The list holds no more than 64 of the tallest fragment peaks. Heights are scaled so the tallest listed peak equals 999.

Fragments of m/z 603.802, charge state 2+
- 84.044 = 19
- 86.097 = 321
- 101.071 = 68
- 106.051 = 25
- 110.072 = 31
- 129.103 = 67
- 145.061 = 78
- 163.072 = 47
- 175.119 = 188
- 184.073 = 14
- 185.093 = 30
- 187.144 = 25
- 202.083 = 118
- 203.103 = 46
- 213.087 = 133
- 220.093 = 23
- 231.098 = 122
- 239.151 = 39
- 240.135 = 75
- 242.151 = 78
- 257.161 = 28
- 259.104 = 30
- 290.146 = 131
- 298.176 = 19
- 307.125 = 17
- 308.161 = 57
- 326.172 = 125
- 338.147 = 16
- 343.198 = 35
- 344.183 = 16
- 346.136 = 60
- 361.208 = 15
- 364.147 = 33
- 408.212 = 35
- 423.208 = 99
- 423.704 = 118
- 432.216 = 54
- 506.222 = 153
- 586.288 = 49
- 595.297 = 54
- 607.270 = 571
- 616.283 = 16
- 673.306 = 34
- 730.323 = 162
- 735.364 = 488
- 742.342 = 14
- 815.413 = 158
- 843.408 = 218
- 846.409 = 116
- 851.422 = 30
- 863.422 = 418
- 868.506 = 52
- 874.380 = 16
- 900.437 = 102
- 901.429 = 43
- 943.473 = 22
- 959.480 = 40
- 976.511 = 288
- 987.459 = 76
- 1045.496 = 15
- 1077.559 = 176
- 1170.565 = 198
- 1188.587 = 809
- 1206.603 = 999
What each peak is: {"prec": 1206.603, "y5": 607.270, "y6": 735.364, "y7": 863.422, "Imm-L/I": 86.097, "y8": 976.511, "y1": 175.119, "y9": 1077.559, "y4": 506.222, "b2-H2O": 213.087, "y2": 290.146, "b3-H2O": 326.172, "b2": 231.098, "y7-NH3++": 423.704, "b8-NH3": 900.437, "y7-H2O++": 423.208, "internal-IQ": 242.151, "Imm-Q": 101.071, "y7++": 432.216, "prec-NH3++": 595.297, "a2": 203.103, "y8-NH3": 959.480, "internal-TIQ": 343.198, "internal-QK": 257.161, "Imm-E-H2O": 84.044, "b3": 344.183}
Peptide call: ETIQKTSEDR, confident
Mods: none | Formula: C48H83N15O21 | Theoretical neutral mass: 1205.5888 Da | Cleavages seen: 8 of 9 | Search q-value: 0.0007 | Protein's organism: Homo sapiens | Observed mass: 1205.589 Da | Order not shown by the fragments: S7-E8

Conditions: Organism: Homo sapiens. Recorded for this sample: extract: MHC class I immunoprecipitated peptides. Protease treatment was omitted before the peptides were measured. Run on orbitrap.